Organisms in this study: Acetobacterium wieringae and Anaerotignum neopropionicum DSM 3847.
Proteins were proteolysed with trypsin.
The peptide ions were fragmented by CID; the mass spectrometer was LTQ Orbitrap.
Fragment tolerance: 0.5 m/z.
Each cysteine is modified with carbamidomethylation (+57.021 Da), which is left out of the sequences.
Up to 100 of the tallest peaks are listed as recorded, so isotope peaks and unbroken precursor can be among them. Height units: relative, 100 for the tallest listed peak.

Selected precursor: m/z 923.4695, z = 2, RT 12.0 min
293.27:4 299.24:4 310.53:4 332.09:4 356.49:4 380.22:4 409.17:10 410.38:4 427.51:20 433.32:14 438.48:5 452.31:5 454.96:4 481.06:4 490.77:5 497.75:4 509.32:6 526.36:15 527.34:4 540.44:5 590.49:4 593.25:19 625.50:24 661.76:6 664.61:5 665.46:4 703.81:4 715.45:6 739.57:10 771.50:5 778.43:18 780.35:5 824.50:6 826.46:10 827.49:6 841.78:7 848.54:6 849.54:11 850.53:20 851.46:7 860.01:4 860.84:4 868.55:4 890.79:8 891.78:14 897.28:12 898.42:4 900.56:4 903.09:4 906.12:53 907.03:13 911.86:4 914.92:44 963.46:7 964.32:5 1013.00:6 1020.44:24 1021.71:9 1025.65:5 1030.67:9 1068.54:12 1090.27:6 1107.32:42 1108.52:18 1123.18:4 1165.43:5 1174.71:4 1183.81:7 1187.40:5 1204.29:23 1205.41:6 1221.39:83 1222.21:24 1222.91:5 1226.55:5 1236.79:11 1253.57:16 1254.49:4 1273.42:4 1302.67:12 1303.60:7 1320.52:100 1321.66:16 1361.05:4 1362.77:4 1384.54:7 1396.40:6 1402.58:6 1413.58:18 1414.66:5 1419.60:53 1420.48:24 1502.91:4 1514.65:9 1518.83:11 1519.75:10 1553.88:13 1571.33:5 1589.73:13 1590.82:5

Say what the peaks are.
332.09 y3 +GQK; 433.32 y4 +T; 593.25 y5 +C; 778.43 y7 +NA; 849.54 y8 +A; 963.46 y9 +N; 1020.44 y10 +G; 1107.32 y11 +S; 1221.39 y12 +N; 1320.52 y13 +V; 1419.60 y14 +V; 1518.83 y15 +V; 1589.73 y16 +A; 526.36 b5; 625.50 b6 +V; 739.57 b7 +N; 826.46 b8 +S; 1068.54 b11 +GNA; 1253.57 b13 +NA; 1413.58 b14 +C; 1514.65 b15 +T; 1302.67 y13-H2O; 1402.58 y14-NH3; 409.17 b4-H2O; 509.32 b5-NH3; 1553.88 b16-H2O; 850.53 b17^2 or y17-H2O^2; 914.92 p-H2O^2; 527.34 b5 iso1; 827.49 b8 iso1; 964.32 y9 iso1; 1108.52 y11 iso1; 1222.21 y12 iso1; 1254.49 b13 iso1; 1321.66 y13 iso1; 1414.66 b14 iso1; 1420.48 y14 iso1; 1519.75 y15 iso1; 1590.82 y16 iso1

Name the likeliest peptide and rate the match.
KQAVVVNSGNANACTGQK (confidence 0.99)

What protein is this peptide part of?
Arginine biosynthesis bifunctional protein ArgJ (argJ, A0ABY6HDT3, Acetobacterium wieringae), residues 69 to 86.

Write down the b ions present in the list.
b5, b6, b7, b8, b11, b13, b14 and b15.